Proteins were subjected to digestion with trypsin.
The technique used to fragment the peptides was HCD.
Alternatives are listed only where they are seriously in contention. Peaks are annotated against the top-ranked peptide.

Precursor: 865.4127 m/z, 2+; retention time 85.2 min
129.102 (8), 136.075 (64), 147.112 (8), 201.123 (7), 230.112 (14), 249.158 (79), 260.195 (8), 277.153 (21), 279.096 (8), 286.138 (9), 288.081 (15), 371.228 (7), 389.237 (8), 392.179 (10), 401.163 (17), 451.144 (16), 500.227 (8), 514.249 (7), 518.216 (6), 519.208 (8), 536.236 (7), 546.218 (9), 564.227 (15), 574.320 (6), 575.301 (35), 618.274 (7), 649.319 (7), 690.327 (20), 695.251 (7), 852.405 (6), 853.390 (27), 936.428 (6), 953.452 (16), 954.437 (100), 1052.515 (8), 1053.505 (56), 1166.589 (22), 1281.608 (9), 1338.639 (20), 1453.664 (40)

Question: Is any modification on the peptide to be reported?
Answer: Yes. Modification(s): deamidation on Q12.

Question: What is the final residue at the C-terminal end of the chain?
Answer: Lysine (K).

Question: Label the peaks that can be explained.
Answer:
y1-H2O	129.102
immonium Y	136.075
y1	147.112
internal VT	201.123
a2	249.158
y2	260.195
b2	277.153
internal YD	279.096
internal GDL	286.138
internal DGD	288.081
y3-H2O	371.228
y3	389.237
b3	392.179
internal DGDL	401.163
internal YDGD	451.144
a5	536.236
b5-H2O	546.218
b5	564.227
y5	575.301
y6	690.327
y7	853.390
y8-H2O	936.428
y8	954.437
y9	1053.505
y10	1166.589
y11	1281.608
y12	1338.639
y13	1453.664

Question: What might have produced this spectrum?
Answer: LYDGDLVTYDGQ(deam)EIK - fairly high

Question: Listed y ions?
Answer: y1, y2, y3, y5, y6, y7, y8, y9, y10, y11, y12 and y13.